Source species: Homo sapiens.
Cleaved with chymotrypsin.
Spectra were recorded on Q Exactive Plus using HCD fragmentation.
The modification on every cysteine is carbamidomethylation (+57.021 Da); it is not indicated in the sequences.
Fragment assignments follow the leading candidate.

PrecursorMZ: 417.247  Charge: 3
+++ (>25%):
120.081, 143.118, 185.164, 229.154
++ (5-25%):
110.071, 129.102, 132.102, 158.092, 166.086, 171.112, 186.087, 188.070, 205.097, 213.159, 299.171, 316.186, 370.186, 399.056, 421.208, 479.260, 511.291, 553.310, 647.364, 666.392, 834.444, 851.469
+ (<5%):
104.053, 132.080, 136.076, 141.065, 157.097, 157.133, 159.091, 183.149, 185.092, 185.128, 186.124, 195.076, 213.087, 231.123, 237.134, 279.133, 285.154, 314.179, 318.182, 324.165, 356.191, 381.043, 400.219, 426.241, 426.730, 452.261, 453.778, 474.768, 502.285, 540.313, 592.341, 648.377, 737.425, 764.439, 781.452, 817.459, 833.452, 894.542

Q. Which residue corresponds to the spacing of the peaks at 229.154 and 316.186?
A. The observed gap, 87.032, agrees with the residue mass of serine (S), 87.032.

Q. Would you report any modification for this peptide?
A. No modifications to list.

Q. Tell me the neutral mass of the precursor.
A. Take the m/z, subtract 1.00728, multiply what remains by 3, and you get 1248.719 Da.

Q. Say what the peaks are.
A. y1 +L = 132.102, y2 +P = 229.154, y3 +S = 316.186, y7 = 781.452, y8 +L = 894.542, y10++ +NA = 540.313, b2 +GL = 171.112, b3 +N = 285.154, b4 +A = 356.191, b10++ = 511.291, b8-H2O = 817.459, b10-H2O++ = 502.285, a2 = 143.118, internal LNA = 299.171, internal HVS = 324.165, internal NALT = 400.219, internal KHVS = 452.261, imm. H = 110.071

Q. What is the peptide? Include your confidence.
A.
1. GLNALTKHVSPL (high, 99%)

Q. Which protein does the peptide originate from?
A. Sideroflexin-1 (SFXN1, Q9H9B4), residues 164 to 175.

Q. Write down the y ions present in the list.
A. y1, y2, y3, y7, y8 and y10.

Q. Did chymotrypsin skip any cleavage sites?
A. After L2 and L5; 2 in total.